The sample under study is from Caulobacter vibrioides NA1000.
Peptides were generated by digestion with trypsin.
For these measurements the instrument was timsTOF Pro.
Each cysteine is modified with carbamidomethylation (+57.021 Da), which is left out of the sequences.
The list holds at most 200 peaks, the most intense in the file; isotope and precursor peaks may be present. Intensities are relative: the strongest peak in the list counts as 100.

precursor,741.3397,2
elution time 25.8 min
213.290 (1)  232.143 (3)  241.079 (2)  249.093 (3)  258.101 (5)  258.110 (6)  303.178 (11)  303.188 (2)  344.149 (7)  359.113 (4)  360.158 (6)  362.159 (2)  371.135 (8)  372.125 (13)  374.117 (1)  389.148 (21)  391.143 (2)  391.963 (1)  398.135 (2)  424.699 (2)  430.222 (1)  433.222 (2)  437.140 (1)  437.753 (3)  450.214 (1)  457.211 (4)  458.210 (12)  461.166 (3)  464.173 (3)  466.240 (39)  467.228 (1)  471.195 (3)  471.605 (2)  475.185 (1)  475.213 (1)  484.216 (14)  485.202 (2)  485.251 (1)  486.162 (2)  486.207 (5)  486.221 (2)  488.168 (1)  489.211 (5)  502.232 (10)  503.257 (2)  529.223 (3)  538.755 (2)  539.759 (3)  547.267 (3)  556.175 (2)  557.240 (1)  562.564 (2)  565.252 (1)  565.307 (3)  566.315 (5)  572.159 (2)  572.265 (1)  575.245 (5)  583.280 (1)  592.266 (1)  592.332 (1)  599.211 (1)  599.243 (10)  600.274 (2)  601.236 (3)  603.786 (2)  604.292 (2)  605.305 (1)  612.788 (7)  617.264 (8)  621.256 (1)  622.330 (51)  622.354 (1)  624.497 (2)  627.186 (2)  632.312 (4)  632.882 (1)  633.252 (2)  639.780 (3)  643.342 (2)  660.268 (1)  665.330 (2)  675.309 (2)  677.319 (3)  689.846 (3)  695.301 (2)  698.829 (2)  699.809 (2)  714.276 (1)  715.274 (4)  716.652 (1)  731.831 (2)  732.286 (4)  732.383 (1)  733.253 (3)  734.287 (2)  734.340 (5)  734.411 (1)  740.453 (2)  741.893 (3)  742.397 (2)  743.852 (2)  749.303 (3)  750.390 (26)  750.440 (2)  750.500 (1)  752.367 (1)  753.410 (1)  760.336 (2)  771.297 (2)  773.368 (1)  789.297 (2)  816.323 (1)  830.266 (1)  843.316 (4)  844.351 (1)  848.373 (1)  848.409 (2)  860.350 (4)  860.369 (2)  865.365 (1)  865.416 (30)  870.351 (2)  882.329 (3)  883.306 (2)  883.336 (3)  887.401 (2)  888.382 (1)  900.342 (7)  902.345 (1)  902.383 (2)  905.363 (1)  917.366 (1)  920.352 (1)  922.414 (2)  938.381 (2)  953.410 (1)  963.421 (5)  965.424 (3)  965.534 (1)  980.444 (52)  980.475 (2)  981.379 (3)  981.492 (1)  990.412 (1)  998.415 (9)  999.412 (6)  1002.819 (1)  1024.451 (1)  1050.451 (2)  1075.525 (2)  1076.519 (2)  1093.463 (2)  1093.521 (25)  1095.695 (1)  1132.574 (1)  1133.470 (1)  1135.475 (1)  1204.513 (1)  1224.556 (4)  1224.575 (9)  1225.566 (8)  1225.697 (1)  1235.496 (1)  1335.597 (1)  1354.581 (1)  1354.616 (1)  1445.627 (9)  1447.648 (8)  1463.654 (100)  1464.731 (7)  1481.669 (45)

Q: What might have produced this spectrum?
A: QEMLDDQGVYAGR (prob. 99%)

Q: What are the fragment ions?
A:
232.14 y2
241.08 b2-17
258.11 b2
303.18 y3
360.16 int MLD
371.14 b3-18
372.13 b3-17
389.15 b3
424.70 y8-17(2+)
466.24 y4
475.19 int MLDD
484.22 b4-18
485.20 b4-17
502.23 b4
538.76 y10-17(2+)
547.27 y10(2+)
565.31 y5
599.24 b5-18
603.79 y11-18(2+)
604.29 y11-18(2+) 13C
605.31 y6-17
612.79 y11(2+)
617.26 b5
622.33 y6
677.32 y12(2+)
714.28 b6-18
732.29 b6
750.39 y7
843.32 b7-17
860.35 b7
865.42 y8
900.34 b8-17
917.37 b8
963.42 y9-17
980.44 y9
998.42 b9-18
999.41 b9-18 13C
1075.53 y10-18
1076.52 y10-17
1093.52 y10
1224.58 y11
1335.60 y12-18
1481.67 precursor

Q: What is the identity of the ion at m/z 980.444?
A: Peak at m/z 980.444, assigned y9: the last 9 residues (DDQGVYAGR), charge 1+.

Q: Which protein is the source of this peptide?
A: Enolase (eno, B8GW68), residues 408 to 420.